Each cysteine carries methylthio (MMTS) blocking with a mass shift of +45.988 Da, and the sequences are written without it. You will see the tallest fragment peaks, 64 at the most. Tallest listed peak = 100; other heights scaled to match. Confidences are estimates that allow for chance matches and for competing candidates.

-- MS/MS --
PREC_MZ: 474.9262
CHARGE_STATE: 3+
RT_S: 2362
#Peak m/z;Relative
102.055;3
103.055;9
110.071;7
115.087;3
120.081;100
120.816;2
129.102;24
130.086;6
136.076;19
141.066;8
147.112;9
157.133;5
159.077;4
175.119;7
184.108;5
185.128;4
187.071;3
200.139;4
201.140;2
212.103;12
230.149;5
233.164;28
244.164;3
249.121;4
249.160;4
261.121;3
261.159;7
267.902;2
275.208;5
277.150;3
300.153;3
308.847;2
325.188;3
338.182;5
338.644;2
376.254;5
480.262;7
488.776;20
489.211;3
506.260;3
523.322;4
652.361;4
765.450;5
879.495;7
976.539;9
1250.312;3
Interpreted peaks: y1 +K 147.11 | y2 +K 275.21 | y3 +T 376.25 | y4 +F 523.32 | y5 +E 652.36 | y6 +L 765.45 | y7 +N 879.50 | y8 +P 976.54 | y8²⁺ 488.78 | b2 +FL 261.16 | y1-H2O 129.10 | y1-NH3 130.09 | y8-NH3²⁺ 480.26 | a2 233.16 | internal LA-CO 157.13 | internal AD-CO 159.08 | internal PN-CO 184.11 | internal LA 185.13 | internal AD 187.07 | internal PN 212.10 | internal TK 230.15 | internal FT 249.12 | internal LAD 300.15 | internal PNL 325.19 | internal EFTK 506.26 | Imm-E 102.06 | Imm-F 120.08
Putative peptide: FLADPNLEFTKK (99%)
Mods: none; Formula: C67H103N15O19; Explained intensity: 76%; Backbone bonds with an ion: 9 of 11; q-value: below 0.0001; Order not fixed by the main ion series: F1-L2, A3-D4

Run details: organism=Diaphorina citri. The study compares protein profiles of blue and non-blue (gray and yellow) color morphs of the Asian citrus psyllid, which differ in flight capacity and in how efficiently they transmit the Huanglongbing-associated bacterium. It also asks how infection with that bacterium changes the abundance of immunity-related proteins in each morph. Proteolytic enzyme: trypsin. Mass spectrometer used: Q Exactive.